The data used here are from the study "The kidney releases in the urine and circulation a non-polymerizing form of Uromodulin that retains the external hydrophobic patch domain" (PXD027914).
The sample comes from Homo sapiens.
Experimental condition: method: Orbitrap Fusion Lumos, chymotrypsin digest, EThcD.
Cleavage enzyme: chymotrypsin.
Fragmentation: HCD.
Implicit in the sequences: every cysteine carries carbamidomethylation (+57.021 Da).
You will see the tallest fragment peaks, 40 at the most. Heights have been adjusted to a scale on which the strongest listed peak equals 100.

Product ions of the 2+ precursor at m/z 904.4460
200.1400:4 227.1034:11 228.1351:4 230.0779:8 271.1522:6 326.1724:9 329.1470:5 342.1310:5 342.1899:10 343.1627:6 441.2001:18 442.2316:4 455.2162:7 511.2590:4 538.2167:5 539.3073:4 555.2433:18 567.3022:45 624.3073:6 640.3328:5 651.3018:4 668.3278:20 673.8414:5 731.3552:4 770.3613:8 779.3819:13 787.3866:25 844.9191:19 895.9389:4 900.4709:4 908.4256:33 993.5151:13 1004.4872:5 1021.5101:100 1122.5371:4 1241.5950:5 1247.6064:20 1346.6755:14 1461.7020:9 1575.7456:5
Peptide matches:
  NRAPQPDELPEVDNLT (0.99)
Calculated monoisotopic mass: 1806.8748 Da
Precursor mass error: +1.5 ppm
Share of listed intensity explained: 96%
Protein: Monocyte differentiation antigen CD14 (CD14, P08571)
Species: Homo sapiens
Residues the ladder does not order: N1-R2, P4-Q5, P6-D7, P10-E11
Fragment assignments:
y7 787.39
y8 900.47
y11 1241.60
b2 271.15
b3 342.19
b5 567.30
b7 779.38
b8 908.43
b9 1021.51
b9(2+) 511.26
b11 1247.61
b11(2+) 624.31
b12 1346.68
b12(2+) 673.84
b13 1461.70
b13(2+) 731.36
b14 1575.75
b15(2+) 844.92
y7-NH3 770.36
b9-NH3 1004.49
a5 539.31
a9 993.52
p-NH3(2+) 895.94
internal-NL-CO 200.14
internal-PE 227.10
internal-NL 228.14
internal-DN 230.08
internal-PEV 326.17
internal-VDN 329.15
internal-PDE 342.13
internal-DNL 343.16
internal-PEVD 441.20
internal-VDNL 442.23
internal-PDEL 455.22
internal-PEVDN 555.24
internal-PEVDNL 668.33